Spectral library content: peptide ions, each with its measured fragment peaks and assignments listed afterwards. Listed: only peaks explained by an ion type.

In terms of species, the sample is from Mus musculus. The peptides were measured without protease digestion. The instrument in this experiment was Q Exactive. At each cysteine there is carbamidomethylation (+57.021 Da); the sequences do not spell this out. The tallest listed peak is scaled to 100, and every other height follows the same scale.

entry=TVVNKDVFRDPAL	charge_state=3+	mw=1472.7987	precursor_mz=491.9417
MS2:
120.081[47] F immonium
132.102[27] y1
173.129[100] a2
183.114[5] b2-H2O
201.123[38] b2
300.191[9] b3
718.386[21] y6
817.453[15] y7
932.487[28] y8
1043.536[7] y9-NH3
1060.573[19] y9
1157.611[9] b10-NH3
1174.620[34] b10
1273.696[52] y11
1342.715[25] b12
Confidence in the match: 0.99

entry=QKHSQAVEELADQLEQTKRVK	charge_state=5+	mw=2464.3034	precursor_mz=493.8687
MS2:
101.070[8] a1
102.055[15] E immonium
110.072[17] H immonium
120.081[27] b2-H2O 2+
129.102[90] y1-H2O
147.113[12] y1
240.134[8] b2-NH3
575.793[9] b10 2+
649.362[7] y11-H2O 2+
759.477[6] y6
779.413[10] b7
888.521[15] y7
890.445[6] b8-H2O
908.453[12] b8
1001.604[25] y8
1019.488[54] b9-H2O
1037.497[60] b9
1112.653[38] y9-NH3
1129.669[31] y9
1132.553[7] b10-H2O
1203.615[14] b11-H2O
1244.697[100] y10
1315.747[60] y11
Confidence in the match: 0.99

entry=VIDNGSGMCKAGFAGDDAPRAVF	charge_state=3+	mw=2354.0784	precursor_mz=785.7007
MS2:
101.071[2] int. AG-CO
104.053[2] M immonium
120.081[20] F immonium
129.066[2] int. AG
133.043[2] C(cam) immonium
166.086[6] y1
185.165[70] a2
213.159[20] b2
230.076[2] int. DN
289.132[5] int. CK
328.187[7] b3
589.347[16] y5
660.384[22] y6
775.410[20] y7
791.374[4] y15 2+
856.904[2] y16 2+
890.427[6] y8
930.416[2] y9-NH3
947.456[33] y9
957.431[3] y19 2+
1014.457[9] y20 2+
1018.495[21] y10
1062.949[2] y21-H2O 2+
1063.450[6] y21-NH3 2+
1071.966[6] y21 2+
1128.519[3] y22 2+
1222.583[12] y12
1293.617[8] y13
1421.697[5] y14
1769.796[14] y17
1856.834[11] y18
1913.854[20] y19
2027.878[18] y20
2125.917[16] y21-NH3
2142.925[100] y21
Confidence in the match: 0.99

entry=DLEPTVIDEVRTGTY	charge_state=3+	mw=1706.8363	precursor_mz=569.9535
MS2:
102.055[16] E immonium
136.075[44] Y immonium
182.081[25] y1
201.122[100] a2
229.117[46] b2
280.164[14] int. PTV-H2O
298.176[9] int. PTV
358.158[16] b3
526.285[7] int. PTVID
538.250[6] b5-H2O
597.296[24] y5
637.317[20] b6-H2O
655.321[11] b6
696.365[31] y6
807.404[12] y7-H2O
825.401[23] y7
940.430[74] y8
1053.522[13] y9
Confidence in the match: 0.99

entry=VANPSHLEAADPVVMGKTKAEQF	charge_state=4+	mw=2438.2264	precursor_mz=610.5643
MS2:
101.071[5] Q immonium
102.055[6] E immonium
104.053[4] M immonium
110.072[18] H immonium
120.081[28] F immonium
143.118[28] a2
166.086[11] y1
171.113[26] b2
706.336[4] y6-NH3
723.371[7] y6
725.379[3] y13 2+
908.475[12] y8
1039.521[10] y9
1138.587[7] y10
1202.593[5] b12
1219.632[100] y11-H2O
1334.708[26] y12
1970.981[6] y18
2155.082[73] y20
2269.128[61] y21
2340.153[44] y22
Confidence in the match: 0.99